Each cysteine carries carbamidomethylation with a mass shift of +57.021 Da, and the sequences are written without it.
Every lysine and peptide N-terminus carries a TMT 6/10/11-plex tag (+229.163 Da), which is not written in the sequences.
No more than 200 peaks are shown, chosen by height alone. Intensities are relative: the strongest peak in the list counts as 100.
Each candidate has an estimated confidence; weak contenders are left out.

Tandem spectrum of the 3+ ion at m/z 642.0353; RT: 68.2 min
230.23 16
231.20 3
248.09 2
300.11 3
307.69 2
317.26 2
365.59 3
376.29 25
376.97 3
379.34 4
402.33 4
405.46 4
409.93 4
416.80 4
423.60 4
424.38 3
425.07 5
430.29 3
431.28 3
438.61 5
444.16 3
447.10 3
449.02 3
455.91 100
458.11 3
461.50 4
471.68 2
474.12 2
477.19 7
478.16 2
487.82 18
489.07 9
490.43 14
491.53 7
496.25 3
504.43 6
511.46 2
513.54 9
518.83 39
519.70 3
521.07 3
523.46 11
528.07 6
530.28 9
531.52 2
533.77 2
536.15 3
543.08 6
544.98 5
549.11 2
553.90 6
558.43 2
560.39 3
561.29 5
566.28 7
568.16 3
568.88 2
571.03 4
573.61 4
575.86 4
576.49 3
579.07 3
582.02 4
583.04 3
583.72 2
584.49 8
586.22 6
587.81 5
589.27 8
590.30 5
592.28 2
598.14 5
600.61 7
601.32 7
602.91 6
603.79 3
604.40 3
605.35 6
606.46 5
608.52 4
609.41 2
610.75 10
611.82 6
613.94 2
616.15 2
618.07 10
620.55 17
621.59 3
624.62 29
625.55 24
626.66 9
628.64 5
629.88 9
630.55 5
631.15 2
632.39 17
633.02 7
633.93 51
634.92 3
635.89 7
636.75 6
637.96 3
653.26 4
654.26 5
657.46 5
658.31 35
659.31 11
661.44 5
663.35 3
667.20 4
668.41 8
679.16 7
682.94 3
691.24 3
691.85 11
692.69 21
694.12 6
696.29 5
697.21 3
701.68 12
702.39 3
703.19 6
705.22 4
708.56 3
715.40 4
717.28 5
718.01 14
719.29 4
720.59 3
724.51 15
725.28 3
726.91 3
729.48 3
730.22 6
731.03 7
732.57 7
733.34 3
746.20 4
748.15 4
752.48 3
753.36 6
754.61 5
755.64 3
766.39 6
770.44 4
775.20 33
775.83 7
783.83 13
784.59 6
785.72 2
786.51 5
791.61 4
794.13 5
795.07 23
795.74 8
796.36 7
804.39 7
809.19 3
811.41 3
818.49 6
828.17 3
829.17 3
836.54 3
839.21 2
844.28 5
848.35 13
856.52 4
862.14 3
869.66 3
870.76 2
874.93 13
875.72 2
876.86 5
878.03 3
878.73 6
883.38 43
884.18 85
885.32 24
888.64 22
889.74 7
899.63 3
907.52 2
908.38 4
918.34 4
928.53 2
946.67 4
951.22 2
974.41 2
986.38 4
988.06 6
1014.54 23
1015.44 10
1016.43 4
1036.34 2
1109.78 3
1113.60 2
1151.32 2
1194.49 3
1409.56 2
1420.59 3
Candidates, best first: not identified
Neutral mass: 1923.084 Da

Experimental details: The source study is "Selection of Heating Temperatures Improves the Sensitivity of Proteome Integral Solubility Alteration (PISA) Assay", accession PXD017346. Origin (species): Homo sapiens. The sample: material: cell line lysate. Cleavage enzyme: trypsin. Instrument used: Orbitrap Fusion. Fragmentation used: CID. The fragment scans are low resolution (about ±0.5 m/z).